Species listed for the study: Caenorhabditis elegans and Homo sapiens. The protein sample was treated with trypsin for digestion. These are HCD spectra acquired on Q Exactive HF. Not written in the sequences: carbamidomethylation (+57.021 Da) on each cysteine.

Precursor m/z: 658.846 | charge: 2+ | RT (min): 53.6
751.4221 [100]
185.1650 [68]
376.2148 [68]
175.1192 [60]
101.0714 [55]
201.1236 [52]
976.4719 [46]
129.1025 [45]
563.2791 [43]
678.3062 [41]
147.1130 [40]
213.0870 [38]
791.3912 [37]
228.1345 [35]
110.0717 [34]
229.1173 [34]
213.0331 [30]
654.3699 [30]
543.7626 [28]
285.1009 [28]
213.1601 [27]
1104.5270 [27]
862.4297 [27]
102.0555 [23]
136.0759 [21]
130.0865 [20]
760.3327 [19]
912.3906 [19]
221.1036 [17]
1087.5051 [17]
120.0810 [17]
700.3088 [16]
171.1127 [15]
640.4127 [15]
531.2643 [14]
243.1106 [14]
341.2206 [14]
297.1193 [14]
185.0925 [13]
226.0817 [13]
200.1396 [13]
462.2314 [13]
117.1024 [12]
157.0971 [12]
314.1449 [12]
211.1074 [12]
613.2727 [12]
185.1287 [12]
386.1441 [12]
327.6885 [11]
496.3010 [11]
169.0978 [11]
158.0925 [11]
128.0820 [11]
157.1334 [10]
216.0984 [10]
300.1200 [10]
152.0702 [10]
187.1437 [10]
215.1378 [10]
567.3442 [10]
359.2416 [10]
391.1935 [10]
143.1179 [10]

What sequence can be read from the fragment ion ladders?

For the precursor at m/z 658.846 in charge state 2+, the neutral mass is 1315.677 Da.

Stepping through the y ions from the C-terminus, beginning from water plus a proton (19.018):
y1 175.1192: +156.1014 = R
y3 391.1935: +216.0743 = a gap (could be D + T, or E + S, in either order)
y4 462.2314: +71.0379 = A
y5 563.2791: +101.0477 = T
y6 678.3062: +115.0271 = D
y7 791.3912: +113.0850 = L/I
y8 862.4297: +71.0385 = A
y9 976.4719: +114.0422 = N
y10 1104.5270: +128.0551 = Q
Step from the final y ion to the whole peptide (MH+): 212.16 = a gap (could be L/I + V, in either order)

Reading the b ions from the N-terminus, with a proton (1.007) as the start:
b2 213.1601: +212.1528 = a gap (could be L/I + V, in either order)
b3 341.2206: +128.0605 = Q

These singly charged ions give only part of the sequence: [212.1528 Da]QNALDTA[216.0743 Da]R. Any L could be I.

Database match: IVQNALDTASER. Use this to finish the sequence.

212.1528 = IV (calculated 212.152)
216.0743 = SE (calculated 216.075)
Its calculated mass is 1315.673 Da, and the precursor gives 1315.677.

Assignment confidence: near certain
Fragment ions: immonium Q (101.0714) | immonium E (102.0555) | y_1-NH3 (158.0925) | y_1 (175.1192) | a_2 (185.1650) | b_2 (213.1601) | internal QNA (314.1449) | b_3 (341.2206) | y_3 (391.1935) | y_4 (462.2314) | y_10-H2O++ (543.7626) | y_5 (563.2791) | y_6 (678.3062) | y_7 (791.3912) | y_8 (862.4297) | y_9 (976.4719) | y_10-NH3 (1087.5051) | y_10 (1104.5270)